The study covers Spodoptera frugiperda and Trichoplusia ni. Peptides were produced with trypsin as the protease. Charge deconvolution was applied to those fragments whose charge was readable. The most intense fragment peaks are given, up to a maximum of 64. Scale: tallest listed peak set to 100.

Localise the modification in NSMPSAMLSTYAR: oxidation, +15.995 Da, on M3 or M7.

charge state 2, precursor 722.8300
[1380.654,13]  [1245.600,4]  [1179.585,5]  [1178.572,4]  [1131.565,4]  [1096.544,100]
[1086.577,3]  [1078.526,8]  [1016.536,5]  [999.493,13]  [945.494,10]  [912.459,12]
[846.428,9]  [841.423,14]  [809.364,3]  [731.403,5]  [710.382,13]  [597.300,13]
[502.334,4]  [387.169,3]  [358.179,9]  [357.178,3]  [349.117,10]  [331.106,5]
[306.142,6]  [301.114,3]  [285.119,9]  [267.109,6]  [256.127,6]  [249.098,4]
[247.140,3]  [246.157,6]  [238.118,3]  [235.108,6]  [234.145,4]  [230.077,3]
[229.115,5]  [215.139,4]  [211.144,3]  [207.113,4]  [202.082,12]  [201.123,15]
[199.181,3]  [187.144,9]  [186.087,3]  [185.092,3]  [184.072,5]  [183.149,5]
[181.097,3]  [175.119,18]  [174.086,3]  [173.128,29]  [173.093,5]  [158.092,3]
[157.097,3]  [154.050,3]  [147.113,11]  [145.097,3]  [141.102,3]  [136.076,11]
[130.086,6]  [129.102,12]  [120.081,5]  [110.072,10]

The site of modification is M3; the peptide is NSM[Oxidation]PSAMLSTYAR. y_7 at 841.423, y_9 at 999.493 and y_10 at 1096.544 can be matched with the modification on M3, but not with it on M7.

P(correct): 99%
Marked peaks:
136.076,immonium Y
157.097,internal-PS-CO
158.092,y_1-NH3
173.128,internal-LS-CO
174.086,a_2
175.119,y_1
184.072,b_2-H2O
185.092,internal-PS
201.123,internal-LS
202.082,b_2
207.113,internal-YA-CO
235.108,internal-YA
238.118,internal-PSA-H2O
246.157,y_2
256.127,internal-PSA
285.119,b_3-CH4SO
331.106,b_3-H2O
349.117,b_3
387.169,internal-PSAM
597.300,y_5
710.382,y_6
841.423,y_7
912.459,y_8
999.493,y_9
1078.526,y_10-H2O
1096.544,y_10
1179.585,y_11-CH4SO